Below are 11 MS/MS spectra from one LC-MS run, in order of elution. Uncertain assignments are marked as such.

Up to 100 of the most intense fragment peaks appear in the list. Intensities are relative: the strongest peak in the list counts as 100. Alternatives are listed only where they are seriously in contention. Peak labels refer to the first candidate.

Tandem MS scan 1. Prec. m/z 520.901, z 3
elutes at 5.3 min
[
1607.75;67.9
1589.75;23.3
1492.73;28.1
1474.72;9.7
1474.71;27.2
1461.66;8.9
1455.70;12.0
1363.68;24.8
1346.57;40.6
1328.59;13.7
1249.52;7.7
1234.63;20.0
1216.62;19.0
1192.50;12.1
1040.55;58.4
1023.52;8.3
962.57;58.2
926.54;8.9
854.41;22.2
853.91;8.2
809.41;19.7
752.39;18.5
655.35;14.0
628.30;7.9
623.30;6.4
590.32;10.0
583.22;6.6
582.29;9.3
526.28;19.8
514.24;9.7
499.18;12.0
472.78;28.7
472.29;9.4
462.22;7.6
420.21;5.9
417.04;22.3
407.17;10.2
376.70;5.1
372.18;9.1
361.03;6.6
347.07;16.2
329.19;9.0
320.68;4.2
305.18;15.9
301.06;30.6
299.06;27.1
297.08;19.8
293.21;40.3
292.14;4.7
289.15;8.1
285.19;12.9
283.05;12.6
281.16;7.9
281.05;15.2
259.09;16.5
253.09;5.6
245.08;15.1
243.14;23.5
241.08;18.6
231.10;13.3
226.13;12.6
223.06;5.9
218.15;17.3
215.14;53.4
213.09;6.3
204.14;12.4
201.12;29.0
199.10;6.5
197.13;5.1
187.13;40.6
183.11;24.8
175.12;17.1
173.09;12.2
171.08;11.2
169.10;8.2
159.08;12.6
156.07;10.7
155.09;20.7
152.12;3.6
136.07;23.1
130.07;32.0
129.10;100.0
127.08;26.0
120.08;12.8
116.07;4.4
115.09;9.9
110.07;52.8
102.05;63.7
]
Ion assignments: 204.14 [y2 +GK]; 305.18 [y3 +T]; 420.21 [y4 +N(+0.98)]; 292.14 [y5^2+ +Y]; 1192.50 [y10]; 1249.52 [y11 +G]; 1346.57 [y12 +P]; 215.14 [b2 +IT]; 197.13 [b2-H2O]; 110.07 [Imm-H]; 136.07 [Imm-Y]
Suggested sequence: ITPGHDQNDYN(+0.98)TGK
P(correct): 35%
Could also be: ITPGHDQN(+0.98)DYNTGK, 10%; another sequence or form, 55%
Too few site-determining ions to place the modification firmly.
Precursor neutral mass: 1559.681 Da

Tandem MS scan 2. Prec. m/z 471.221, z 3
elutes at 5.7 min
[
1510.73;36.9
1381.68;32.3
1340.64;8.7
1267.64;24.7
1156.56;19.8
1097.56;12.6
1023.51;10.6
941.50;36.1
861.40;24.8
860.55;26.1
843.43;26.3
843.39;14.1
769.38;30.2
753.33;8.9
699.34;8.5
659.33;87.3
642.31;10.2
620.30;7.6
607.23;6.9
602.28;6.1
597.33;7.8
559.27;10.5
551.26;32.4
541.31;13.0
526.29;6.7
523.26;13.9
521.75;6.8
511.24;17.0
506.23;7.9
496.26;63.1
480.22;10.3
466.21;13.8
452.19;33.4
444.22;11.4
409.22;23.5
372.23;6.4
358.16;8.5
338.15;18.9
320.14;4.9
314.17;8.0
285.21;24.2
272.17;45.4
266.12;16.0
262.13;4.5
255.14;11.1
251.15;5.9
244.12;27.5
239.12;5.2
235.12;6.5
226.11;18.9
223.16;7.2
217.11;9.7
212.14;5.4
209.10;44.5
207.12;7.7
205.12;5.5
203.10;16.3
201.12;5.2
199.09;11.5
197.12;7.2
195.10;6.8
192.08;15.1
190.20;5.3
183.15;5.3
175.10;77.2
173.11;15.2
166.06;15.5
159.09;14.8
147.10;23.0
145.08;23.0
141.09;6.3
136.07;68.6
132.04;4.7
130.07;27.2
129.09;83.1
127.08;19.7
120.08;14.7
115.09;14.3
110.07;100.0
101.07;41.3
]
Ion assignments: 272.17 [y2 +PR]; 205.12 [y3^2+ +H]; 496.26 [y4 +S]; 659.33 [y5 +Y]; 861.40 [y6 +W(+15.99)]; 602.28 [y9^2+ +ENV]; 209.10 [b2 +AH]; 338.15 [b3 +E]; 452.19 [b4 +N]; 551.26 [b5 +V]; 753.33 [b6 +W(+15.99)]; 255.14 [y2-NH3]; 642.31 [y5-NH3]; 843.39 [y6-H2O]; 320.14 [b3-H2O]; 523.26 [a5]; 480.22 [internal HENV]; 110.07 [Imm-H]; 136.07 [Imm-Y]; 159.09 [Imm-W]
Suggested sequence: AHENVW(+15.99)YSHPR
P(correct): 90%
Backbone bonds with an ion: 8 of 10
Precursor neutral mass: 1410.641 Da

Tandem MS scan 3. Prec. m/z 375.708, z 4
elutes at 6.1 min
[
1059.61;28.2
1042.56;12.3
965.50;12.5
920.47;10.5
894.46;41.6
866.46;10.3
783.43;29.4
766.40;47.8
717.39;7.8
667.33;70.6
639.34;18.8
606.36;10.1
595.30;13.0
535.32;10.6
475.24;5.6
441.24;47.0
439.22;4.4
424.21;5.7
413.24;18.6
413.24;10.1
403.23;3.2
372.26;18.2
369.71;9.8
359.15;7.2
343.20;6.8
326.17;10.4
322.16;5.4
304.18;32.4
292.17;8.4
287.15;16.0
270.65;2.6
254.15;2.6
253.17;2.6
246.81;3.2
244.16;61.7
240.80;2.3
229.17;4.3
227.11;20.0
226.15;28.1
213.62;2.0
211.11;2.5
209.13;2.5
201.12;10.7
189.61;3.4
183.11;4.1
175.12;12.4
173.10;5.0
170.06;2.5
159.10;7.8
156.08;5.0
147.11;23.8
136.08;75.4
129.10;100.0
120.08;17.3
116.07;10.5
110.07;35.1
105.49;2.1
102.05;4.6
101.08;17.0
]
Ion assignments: 147.11 [y1 +K]; 244.16 [y2 +P]; 372.26 [y3 +K]; 535.32 [y4 +Y]; 606.36 [y5 +A]; 304.18 [b2 +FR]; 441.24 [b3 +H]; 667.33 [b5 +PE]; 766.40 [b6 +V]; 894.46 [b7 +Q]; 965.50 [b8 +A]; 129.10 [y1-H2O]; 717.39 [y6-NH3]; 1042.56 [y9-NH3]; 287.15 [b2-NH3]; 424.21 [b3-NH3]; 439.22 [b7-NH3^2+]; 413.24 [a3]; 639.34 [a5]; 866.46 [a7]; 292.17 [internal YK]; 326.17 [internal PEV]; 110.07 [Imm-H]; 120.08 [Imm-F]; 136.08 [Imm-Y]
Suggested sequence: FRHPEVQAYKPK
P(correct): 99%
Backbone bonds with an ion: 9 of 11
Precursor neutral mass: 1498.803 Da
Peptide ends: one end was not made by the enzyme

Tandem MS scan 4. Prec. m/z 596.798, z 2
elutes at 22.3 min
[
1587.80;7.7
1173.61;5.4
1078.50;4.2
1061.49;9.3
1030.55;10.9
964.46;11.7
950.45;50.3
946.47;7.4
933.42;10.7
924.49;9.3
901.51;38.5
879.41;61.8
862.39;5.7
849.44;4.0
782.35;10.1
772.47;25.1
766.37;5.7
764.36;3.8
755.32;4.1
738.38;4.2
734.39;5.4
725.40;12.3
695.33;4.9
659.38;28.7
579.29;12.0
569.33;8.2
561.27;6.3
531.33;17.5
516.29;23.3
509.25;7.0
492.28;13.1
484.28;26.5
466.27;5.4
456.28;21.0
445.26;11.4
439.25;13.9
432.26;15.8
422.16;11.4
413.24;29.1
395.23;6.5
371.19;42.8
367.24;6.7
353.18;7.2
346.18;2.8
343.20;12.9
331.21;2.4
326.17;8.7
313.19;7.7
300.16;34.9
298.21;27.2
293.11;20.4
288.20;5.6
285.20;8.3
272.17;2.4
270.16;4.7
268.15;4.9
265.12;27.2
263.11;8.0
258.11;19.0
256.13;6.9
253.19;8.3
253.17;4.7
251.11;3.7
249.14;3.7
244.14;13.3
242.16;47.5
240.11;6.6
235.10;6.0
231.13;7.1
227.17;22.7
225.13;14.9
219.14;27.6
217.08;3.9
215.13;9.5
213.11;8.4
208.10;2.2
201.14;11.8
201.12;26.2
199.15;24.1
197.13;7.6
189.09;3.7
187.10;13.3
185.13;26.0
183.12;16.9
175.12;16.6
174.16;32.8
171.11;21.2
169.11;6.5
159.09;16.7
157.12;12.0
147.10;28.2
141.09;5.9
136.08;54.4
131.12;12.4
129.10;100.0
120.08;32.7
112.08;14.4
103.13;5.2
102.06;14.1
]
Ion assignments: 175.12 [y1 +R]; 346.18 [y3 +GN]; 509.25 [y4 +Y]; 695.33 [y5 +W]; 782.35 [y6 +S]; 879.41 [y7 +P]; 950.45 [y8 +A]; 1078.50 [y9 +Q]; 313.19 [b3 +IQA]; 862.39 [y7-NH3]; 933.42 [y8-NH3]; 1061.49 [y9-NH3]; 285.20 [a3]; 136.08 [Imm-Y]; 159.09 [Imm-W]
Suggested sequence: IQAPSWYGNR at M+1
P(correct): 99%
Backbone bonds with an ion: 8 of 9
Precursor neutral mass: 1191.581 Da (M+1 peak)

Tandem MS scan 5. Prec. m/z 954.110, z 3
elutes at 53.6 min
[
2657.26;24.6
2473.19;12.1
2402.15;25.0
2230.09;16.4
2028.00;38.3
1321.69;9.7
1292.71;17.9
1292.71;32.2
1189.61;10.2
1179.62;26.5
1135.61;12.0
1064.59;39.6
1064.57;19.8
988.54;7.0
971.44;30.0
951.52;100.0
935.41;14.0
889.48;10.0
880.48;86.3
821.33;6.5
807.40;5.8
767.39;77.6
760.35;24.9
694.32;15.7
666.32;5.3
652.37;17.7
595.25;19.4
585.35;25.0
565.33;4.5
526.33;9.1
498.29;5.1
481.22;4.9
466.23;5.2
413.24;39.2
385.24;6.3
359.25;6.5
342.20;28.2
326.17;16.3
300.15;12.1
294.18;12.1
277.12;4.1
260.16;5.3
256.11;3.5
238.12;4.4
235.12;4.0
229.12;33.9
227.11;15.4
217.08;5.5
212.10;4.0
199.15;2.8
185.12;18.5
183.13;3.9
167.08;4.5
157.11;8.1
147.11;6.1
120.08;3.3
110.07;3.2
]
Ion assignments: 889.48 [y9]; 988.54 [y10 +V]; 1135.61 [y11 +F]; 1321.69 [y12 +W]; 2028.00 [y19]; 2230.09 [y21 +TT]; 2402.15 [y23 +GD]; 2473.19 [y24 +A]; 2657.26 [y26 +PS]; 157.11 [y1-H2O]; 110.07 [Imm-H]; 120.08 [Imm-F]
Suggested sequence: SDPSAGDTTPDNAATHWFVSSDAIAGLR at M+1
P(correct): 80%
Could also be: another sequence or form, 20%
Precursor neutral mass: 2859.308 Da (M+1 peak)

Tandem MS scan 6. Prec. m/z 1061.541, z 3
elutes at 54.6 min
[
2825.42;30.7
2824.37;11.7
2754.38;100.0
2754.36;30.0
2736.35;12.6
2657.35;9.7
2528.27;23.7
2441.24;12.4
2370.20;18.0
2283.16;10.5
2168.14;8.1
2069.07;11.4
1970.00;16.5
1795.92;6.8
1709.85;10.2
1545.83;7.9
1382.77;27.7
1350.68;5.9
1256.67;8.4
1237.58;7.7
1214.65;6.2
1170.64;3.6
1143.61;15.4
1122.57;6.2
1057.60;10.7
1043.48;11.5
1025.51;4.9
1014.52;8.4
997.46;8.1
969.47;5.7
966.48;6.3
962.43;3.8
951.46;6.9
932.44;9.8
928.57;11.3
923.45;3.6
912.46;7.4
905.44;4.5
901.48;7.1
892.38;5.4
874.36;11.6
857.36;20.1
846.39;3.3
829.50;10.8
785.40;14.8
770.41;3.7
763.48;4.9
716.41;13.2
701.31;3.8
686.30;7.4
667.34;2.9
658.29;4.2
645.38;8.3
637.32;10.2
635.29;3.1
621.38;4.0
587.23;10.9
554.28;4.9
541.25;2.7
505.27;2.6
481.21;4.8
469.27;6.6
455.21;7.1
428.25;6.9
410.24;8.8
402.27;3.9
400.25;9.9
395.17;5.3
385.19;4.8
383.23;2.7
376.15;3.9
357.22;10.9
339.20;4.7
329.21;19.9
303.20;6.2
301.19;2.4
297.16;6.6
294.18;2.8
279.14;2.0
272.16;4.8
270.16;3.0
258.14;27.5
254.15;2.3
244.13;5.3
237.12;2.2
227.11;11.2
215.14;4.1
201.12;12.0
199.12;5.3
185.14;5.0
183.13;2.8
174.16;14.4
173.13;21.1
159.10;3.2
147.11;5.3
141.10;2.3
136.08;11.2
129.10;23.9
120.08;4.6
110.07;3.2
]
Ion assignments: 147.11 [y1 +K]; 303.20 [y3 +GV]; 402.27 [y4 +V]; 901.48 [y9]; 1143.61 [y11 +EL]; 1256.67 [y12 +L]; 1709.85 [y16]; 1970.00 [y18 +FI]; 2069.07 [y19 +V]; 2168.14 [y20 +V]; 2283.16 [y21 +D]; 2370.20 [y22 +S]; 2441.24 [y23 +A]; 2528.27 [y24 +S]; 2657.35 [y25 +E]; 2754.36 [y26 +P]; 2825.42 [y27 +A]; 201.12 [b2 +SI]; 258.14 [b3 +G]; 357.22 [b4 +V]; 428.25 [b5 +A]; 129.10 [y1-H2O]; 2736.35 [y26-H2O]; 339.20 [b4-H2O]; 410.24 [b5-H2O]; 173.13 [a2]; 587.23 [internal PESASD]; 110.07 [Imm-H]; 120.08 [Imm-F]
Suggested sequence: SIGVAPESASDVVFISDNHLELDAANQVGVK at M+1
P(correct): 99%
Backbone bonds with an ion: 19 of 30
Precursor neutral mass: 3181.601 Da (M+1 peak)

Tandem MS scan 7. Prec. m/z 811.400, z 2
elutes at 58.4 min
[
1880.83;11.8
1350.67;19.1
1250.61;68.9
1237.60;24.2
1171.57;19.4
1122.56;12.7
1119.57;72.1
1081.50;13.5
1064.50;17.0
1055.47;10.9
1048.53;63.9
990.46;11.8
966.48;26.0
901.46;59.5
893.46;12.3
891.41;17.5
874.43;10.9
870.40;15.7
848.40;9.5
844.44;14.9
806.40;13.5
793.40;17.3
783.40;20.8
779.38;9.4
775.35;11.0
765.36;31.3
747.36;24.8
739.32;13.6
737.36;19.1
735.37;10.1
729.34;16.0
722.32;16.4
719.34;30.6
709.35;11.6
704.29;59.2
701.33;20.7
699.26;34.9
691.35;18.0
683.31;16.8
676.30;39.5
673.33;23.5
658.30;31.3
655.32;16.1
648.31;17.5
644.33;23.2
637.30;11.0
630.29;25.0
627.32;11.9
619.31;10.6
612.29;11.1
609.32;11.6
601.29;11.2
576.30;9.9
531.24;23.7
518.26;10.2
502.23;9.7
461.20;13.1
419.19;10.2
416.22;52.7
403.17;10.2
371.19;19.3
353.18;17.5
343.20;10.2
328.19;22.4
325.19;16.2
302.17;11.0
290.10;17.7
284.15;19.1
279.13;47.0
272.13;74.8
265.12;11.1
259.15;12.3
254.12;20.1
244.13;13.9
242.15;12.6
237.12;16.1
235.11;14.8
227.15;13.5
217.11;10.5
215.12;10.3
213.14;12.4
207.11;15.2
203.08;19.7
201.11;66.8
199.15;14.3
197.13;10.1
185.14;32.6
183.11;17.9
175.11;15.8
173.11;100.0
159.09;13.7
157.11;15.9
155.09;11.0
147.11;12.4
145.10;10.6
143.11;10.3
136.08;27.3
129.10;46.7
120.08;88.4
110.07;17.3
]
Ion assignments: 147.11 [y1 +K]; 416.22 [y4 +GPD]; 531.24 [y5 +D]; 644.33 [y6 +L]; 844.44 [y8 +SI]; 901.46 [y9 +G]; 1048.53 [y10 +F]; 1119.57 [y11 +A]; 1250.61 [y12 +M]; 371.19 [b4]; 502.23 [b5 +M]; 254.12 [b3-H2O]; 353.18 [b4-H2O]; 244.13 [a3]; 343.20 [a4]; 242.15 [internal AAV]; 120.08 [Imm-F]
Suggested sequence: EAAVMAFGSILDGPDK at M+1
P(correct): 99%
Backbone bonds with an ion: 9 of 15
Precursor neutral mass: 1620.785 Da (M+1 peak)

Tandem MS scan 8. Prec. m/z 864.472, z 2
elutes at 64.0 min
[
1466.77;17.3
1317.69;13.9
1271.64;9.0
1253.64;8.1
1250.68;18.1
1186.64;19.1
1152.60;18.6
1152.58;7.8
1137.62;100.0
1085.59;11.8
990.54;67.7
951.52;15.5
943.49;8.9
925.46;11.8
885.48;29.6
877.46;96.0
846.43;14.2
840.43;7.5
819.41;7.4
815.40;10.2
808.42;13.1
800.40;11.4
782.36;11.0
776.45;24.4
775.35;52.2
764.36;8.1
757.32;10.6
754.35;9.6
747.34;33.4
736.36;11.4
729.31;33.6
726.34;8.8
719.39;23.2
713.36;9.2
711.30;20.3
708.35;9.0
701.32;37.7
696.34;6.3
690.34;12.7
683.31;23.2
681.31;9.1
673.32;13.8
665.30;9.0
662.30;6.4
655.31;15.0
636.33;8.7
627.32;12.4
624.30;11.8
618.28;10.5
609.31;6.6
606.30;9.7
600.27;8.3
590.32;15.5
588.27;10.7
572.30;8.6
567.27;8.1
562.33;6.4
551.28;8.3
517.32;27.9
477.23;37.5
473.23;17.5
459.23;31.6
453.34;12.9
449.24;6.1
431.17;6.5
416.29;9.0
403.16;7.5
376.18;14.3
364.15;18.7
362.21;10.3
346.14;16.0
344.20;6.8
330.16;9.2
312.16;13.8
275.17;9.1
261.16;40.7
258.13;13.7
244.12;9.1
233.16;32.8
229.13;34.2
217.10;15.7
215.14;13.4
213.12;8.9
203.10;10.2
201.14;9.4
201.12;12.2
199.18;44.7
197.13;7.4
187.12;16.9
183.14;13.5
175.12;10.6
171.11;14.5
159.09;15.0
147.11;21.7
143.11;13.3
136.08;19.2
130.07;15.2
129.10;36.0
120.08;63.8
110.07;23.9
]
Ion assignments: 416.29 [y4]; 719.39 [y7 +SDT]; 877.46 [y9 +TG]; 990.54 [y10 +I]; 1137.62 [y11 +F]; 1466.77 [y14 +DTL]; 261.16 [b2 +IF]; 477.23 [b4 +DT]; 590.32 [b5 +L]; 951.52 [b8 +FIT]; 129.10 [y1-H2O]; 459.23 [b4-H2O]; 449.24 [a4]; 344.20 [internal TLF-H2O]; 346.14 [internal FDT-H2O]; 362.21 [internal TLF]; 364.15 [internal FDT]; 120.08 [Imm-F]
Suggested sequence: IFDTLFITGSDTGVIK at M+1
P(correct): 95%
Backbone bonds with an ion: 8 of 15
Precursor neutral mass: 1726.929 Da (M+1 peak)

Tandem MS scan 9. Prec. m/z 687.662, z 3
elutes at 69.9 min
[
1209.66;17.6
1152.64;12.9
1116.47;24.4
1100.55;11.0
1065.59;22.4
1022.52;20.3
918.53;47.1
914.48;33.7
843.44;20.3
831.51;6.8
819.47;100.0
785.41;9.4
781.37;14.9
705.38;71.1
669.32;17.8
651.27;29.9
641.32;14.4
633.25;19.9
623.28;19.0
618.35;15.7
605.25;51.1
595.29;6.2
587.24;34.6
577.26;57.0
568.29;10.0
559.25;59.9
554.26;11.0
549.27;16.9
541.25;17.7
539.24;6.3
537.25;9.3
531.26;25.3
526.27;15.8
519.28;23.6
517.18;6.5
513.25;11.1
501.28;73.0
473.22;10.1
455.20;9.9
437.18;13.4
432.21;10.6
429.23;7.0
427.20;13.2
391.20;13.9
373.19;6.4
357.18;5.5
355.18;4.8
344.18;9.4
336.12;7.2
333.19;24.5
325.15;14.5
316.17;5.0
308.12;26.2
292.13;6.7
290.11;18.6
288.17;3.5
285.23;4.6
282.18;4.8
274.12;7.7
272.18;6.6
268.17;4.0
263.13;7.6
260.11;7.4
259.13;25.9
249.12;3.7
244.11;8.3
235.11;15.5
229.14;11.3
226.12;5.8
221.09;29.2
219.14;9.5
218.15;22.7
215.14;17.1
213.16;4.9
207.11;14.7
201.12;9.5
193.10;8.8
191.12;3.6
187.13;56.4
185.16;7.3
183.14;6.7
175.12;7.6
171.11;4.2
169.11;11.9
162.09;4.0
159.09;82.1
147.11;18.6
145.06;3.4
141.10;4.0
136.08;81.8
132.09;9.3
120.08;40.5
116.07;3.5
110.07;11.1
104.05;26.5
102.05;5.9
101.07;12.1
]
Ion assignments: 147.11 [y1 +K]; 501.28 [y4 +PAW]; 843.44 [y7 +DNI]; 914.48 [y8 +A]; 1100.55 [y9 +W]; 215.14 [b2 +TL]; 344.18 [b3 +E]; 473.22 [b4 +E]; 316.17 [y2-NH3]; 101.07 [Imm-Q]; 104.05 [Imm-M]; 159.09 [Imm-W]
Suggested sequence: TLEEIDQMWADNIPAWK at M+1
P(correct): 70%
Could also be: TLEEIDQ(+0.98)MWADNIPAWK, 15%; another sequence or form, 15%
Deamidation and a 13C precursor both add about 1 Da.
Precursor neutral mass: 2059.964 Da (M+1 peak)

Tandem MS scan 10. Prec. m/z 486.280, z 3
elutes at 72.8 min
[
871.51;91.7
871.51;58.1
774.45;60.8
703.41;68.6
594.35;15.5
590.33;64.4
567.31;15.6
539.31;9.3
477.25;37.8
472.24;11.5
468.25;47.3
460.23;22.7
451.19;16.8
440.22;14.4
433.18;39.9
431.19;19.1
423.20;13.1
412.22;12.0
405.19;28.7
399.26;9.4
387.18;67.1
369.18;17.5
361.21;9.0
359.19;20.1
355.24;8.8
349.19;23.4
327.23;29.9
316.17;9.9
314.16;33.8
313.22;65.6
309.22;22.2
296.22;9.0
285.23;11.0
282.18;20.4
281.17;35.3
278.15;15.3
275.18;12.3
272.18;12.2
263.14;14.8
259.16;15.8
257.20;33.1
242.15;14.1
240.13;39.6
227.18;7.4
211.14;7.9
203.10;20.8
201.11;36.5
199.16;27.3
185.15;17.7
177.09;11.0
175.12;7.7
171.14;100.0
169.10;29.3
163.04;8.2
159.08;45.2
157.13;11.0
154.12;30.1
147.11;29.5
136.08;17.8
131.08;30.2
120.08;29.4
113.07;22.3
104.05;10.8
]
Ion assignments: 147.11 [y1 +K]; 278.15 [y2 +M]; 349.19 [y3 +A]; 477.25 [y4 +Q]; 590.33 [y5 +I]; 703.41 [y6 +L]; 774.45 [y7 +A]; 871.51 [y8 +P]; 472.24 [b5]; 460.23 [y4-NH3]; 240.13 [b3-H2O]; 567.31 [b6-H2O]; 131.08 [a2]; 282.18 [internal IPA]; 355.24 [internal LIQ]; 104.05 [Imm-M]
Suggested sequence: GTVVDIPALIQAMK at M+1
P(correct): 99%
Backbone bonds with an ion: 9 of 13
Precursor neutral mass: 1455.818 Da (M+1 peak)

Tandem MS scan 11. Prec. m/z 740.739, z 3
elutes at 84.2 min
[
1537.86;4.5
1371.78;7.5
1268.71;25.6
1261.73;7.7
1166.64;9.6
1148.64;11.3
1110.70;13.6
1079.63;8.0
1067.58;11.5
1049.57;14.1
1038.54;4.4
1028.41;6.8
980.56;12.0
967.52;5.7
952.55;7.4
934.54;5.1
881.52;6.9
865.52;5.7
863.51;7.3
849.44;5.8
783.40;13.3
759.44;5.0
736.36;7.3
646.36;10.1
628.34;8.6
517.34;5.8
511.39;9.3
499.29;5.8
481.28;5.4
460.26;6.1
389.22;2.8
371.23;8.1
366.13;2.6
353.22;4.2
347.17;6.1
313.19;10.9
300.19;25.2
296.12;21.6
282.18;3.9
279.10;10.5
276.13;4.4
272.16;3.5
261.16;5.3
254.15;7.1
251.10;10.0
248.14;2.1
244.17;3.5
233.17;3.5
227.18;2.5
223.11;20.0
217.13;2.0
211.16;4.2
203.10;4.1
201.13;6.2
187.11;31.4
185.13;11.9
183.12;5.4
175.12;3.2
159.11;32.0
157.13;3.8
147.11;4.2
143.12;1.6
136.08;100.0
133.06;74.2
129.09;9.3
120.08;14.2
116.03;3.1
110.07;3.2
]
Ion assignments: 133.06 [y1 +N]; 296.12 [y2 +Y]; 187.11 [b2 +SV]; 300.19 [b3 +L]; 371.23 [b4 +A]; 499.29 [b5 +Q]; 646.36 [b6 +F]; 759.44 [b7 +L]; 116.03 [y1-NH3]; 279.10 [y2-NH3]; 366.13 [y3-NH3]; 736.36 [y7-NH3]; 282.18 [b3-H2O]; 353.22 [b4-H2O]; 481.28 [b5-H2O]; 628.34 [b6-H2O]; 157.13 [internal LA-CO]; 185.13 [internal LA]; 223.11 [internal SY-CO]; 248.14 [internal QF-CO]; 251.10 [internal SY]; 272.16 [internal SIA]; 276.13 [internal QF]; 313.19 [internal LAQ]; 347.17 [internal AQF]; 389.22 [internal QFL]; 460.26 [internal LAQF]; 120.08 [Imm-F]; 136.08 [Imm-Y]
Suggested sequence: SVLAQFLVDAGIRPVSIASYN
P(correct): 90%
Backbone bonds with an ion: 8 of 20
Precursor neutral mass: 2219.195 Da
Peptide ends: one end was not made by the enzyme

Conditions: Enzymatic digestion was performed using trypsin.